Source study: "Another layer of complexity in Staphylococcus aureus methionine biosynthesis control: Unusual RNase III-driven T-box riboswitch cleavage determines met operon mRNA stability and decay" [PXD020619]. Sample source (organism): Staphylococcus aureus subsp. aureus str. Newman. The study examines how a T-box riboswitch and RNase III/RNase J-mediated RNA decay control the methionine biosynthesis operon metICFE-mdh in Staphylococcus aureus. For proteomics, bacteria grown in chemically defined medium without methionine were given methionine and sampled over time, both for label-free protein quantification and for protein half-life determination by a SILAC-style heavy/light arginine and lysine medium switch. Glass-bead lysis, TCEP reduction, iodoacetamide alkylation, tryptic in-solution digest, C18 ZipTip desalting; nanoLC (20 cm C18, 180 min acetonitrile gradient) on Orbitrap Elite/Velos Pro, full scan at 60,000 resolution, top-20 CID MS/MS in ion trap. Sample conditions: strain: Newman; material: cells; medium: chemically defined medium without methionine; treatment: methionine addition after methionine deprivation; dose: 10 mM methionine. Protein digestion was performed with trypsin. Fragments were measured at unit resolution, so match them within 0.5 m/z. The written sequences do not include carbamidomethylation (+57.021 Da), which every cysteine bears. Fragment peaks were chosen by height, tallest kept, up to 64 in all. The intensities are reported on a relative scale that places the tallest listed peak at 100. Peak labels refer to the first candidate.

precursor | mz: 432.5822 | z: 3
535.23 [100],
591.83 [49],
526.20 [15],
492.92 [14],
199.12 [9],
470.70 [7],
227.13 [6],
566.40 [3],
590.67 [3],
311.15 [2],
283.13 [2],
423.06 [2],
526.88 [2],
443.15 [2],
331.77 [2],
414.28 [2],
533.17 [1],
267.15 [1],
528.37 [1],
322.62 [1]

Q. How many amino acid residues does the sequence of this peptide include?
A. It contains 10 residues.

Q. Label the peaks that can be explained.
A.
y7++: 470.70
y8++: 535.23
y9++: 591.83
b2: 227.13
y8-H2O++: 526.20
a2: 199.12

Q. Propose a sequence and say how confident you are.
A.
* ILEYDEVLR[+10.0083]K[+8.0142] (prob. 0.99)

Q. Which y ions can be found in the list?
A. y7, y8 and y9.

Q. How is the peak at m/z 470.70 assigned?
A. The ion y7++ gives the peak at m/z 470.70; it corresponds to the last 7 residues (YDEVLRK), charge 2+.